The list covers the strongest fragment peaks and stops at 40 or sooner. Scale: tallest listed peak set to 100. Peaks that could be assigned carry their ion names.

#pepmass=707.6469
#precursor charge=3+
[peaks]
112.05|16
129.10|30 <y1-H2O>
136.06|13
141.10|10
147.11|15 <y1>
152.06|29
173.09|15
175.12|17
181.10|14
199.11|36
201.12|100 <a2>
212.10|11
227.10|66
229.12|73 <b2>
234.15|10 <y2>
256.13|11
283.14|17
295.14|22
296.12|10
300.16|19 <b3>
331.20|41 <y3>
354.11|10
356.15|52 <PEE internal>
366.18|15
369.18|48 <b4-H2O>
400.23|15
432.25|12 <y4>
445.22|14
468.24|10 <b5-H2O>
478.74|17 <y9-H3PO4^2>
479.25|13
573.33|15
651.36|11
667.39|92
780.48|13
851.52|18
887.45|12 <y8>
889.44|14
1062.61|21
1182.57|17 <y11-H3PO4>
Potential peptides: {"DLASVPEEPES[+79.9663]PTEQTPSK": "98%"}
Modifications: phosphorylation on S11
Formula: C86H138N21O39P
Matched intensity: 46%
Bonds covered: 7 of 18
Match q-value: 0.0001
Source protein: Origin recognition complex subunit 2 (NCU01370, Q1K711)
Residues: 70-88
Taxon: Neurospora crassa

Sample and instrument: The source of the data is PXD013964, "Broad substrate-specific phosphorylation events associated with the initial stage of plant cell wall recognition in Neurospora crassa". The sample under study is from Neurospora crassa. The sample: strain: FGSC 2489; genotype: wild type; medium: Vogel's salts, pre-grown on 2% sucrose; treatment: D-glucose; dose: 2 mM; time: 2 minute; extract: IMAC phosphopeptide enrichment. Protein digestion was performed with trypsin. Run on Q Exactive.